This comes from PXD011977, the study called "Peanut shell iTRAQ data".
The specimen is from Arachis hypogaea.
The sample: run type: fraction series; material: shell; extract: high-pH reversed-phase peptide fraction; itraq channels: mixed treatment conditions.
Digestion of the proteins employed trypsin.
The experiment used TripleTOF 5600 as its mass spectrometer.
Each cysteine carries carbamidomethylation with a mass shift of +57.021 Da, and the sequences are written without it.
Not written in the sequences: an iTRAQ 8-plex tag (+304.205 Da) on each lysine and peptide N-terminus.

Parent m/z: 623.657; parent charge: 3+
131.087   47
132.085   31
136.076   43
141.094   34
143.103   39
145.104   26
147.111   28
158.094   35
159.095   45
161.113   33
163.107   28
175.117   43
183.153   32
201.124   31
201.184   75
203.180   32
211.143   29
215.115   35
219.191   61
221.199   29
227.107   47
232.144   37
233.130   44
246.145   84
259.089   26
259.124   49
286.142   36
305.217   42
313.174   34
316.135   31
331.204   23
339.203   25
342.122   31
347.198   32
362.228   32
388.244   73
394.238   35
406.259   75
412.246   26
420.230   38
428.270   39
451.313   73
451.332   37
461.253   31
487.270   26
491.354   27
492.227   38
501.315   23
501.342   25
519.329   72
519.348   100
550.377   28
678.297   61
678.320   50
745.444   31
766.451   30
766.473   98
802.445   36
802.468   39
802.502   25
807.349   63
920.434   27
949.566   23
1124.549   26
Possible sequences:
#1 TLPEGFLEWMEGR - high, 99%
Modified residues: only the fixed ones
Monoisotopic mass: 1867.9445 Da
Bond coverage: 10 of 12
Protein: Glycosyltransferase (Ahy_A07g032883, A0A445C7P6)
Taxon: Arachis hypogaea
Residues whose order the peaks leave open: P3-E4, M10-E11
Fragment ions:
131.087   47 unassigned
132.085   31 unassigned
136.076   43 unassigned
141.094   34 unassigned
143.103   39 unassigned
145.104   26 unassigned
147.111   28 unassigned
158.094   35 y1-NH3+
159.095   45 Imm-W
161.113   33 unassigned
163.107   28 unassigned
175.117   43 y1+
183.153   32 unassigned
201.124   31 unassigned
201.184   75 unassigned
203.180   32 unassigned
211.143   29 unassigned
215.115   35 y2-NH3+
219.191   61 unassigned
221.199   29 unassigned
227.107   47 unassigned
232.144   37 y2+
233.130   44 unassigned
246.145   84 unassigned
259.089   26 unassigned
259.124   49 unassigned
286.142   36 unassigned
305.217   42 unassigned
313.174   34 unassigned
316.135   31 unassigned
331.204   23 unassigned
339.203   25 unassigned
342.122   31 unassigned
347.198   32 unassigned
362.228   32 unassigned
388.244   73 unassigned
394.238   35 unassigned
406.259   75 b1+
412.246   26 unassigned
420.230   38 unassigned
428.270   39 unassigned
451.313   73 unassigned
451.332   37 unassigned
461.253   31 unassigned
487.270   26 unassigned
491.354   27 a2+
492.227   38 y4+
501.315   23 unassigned
501.342   25 b2-H2O+
519.329   72 unassigned
519.348   100 b2+
550.377   28 unassigned
678.297   61 y5+
678.320   50 unassigned
745.444   31 b4+
766.451   30 unassigned
766.473   98 unassigned
802.445   36 unassigned
802.468   39 b5+
802.502   25 unassigned
807.349   63 y6+
920.434   27 y7+
949.566   23 unassigned
1124.549   26 unassigned